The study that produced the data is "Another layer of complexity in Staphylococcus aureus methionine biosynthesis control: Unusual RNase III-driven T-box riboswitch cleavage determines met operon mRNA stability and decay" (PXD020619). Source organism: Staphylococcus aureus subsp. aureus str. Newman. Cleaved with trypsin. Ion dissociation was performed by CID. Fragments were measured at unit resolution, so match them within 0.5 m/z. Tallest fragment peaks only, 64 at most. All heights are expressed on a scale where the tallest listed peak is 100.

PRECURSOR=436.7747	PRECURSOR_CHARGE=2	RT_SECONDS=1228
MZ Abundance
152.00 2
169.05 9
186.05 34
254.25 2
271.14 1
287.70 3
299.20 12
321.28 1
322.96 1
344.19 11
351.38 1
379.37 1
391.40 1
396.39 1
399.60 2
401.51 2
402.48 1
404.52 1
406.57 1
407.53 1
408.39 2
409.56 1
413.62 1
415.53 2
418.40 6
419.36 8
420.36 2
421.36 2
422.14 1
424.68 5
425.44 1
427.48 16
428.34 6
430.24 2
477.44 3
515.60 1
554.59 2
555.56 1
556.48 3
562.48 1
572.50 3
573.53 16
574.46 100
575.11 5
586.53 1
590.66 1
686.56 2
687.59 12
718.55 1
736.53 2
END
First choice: GQIPGVR[Label:13C(6)15N(4)]K[Label:13C(6)15N(2)]
Confidence: 99%
Could also be: -
Modified residues: a heavy SILAC label on R7 and a heavy SILAC label on K8
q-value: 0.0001
Neutral mass: 871.535 Da
Peak identities:
| m/z | ion |
|---|---|
| 477.44 | y4+ |
| 574.46 | y5+ +P |
| 287.70 | y5++ |
| 687.59 | y6+ +I |
| 344.19 | y6++ |
| 186.05 | b2+ +GQ |
| 299.20 | b3+ +I |
| 556.48 | y5-H2O+ |
| 169.05 | b2-NH3+ |
| 427.48 | parent-H2O++ |